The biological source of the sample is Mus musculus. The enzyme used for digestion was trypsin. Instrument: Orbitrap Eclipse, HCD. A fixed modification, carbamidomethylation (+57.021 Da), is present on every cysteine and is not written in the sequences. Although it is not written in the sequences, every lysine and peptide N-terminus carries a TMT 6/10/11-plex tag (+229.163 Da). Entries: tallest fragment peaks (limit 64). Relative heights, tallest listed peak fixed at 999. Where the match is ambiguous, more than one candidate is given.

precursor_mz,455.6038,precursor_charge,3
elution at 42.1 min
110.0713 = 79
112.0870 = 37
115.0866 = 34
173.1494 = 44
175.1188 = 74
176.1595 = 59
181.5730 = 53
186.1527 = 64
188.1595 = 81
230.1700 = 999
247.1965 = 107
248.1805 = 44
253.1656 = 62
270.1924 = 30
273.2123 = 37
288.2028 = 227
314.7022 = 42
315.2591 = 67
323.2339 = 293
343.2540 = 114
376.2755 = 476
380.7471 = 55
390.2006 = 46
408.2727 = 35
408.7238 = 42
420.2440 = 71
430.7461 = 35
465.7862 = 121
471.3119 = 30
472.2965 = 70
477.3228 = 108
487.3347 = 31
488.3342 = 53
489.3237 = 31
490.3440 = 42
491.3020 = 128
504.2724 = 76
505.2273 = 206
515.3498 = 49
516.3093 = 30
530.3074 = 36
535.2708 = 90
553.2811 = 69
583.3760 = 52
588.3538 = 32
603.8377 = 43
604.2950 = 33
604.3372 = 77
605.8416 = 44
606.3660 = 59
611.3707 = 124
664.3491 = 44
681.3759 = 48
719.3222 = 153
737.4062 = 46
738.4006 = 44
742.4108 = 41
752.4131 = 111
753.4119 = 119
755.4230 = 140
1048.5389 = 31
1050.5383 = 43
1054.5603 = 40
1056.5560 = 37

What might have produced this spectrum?
- LERMETK	0.99

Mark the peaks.
112.0870: imm(R-NH3)
230.1700: intact tag
314.7022: b_3++
315.2591: a_1
343.2540: b_1
376.2755: y_1
472.2965: b_2
477.3228: y_2
588.3538: y_3-H2O
606.3660: y_3
611.3707: b_3-NH3
737.4062: y_4
742.4108: b_4-NH3

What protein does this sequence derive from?
Cytosolic acyl coenzyme A thioester hydrolase (Acot7, Q91V12), residues 200 to 206.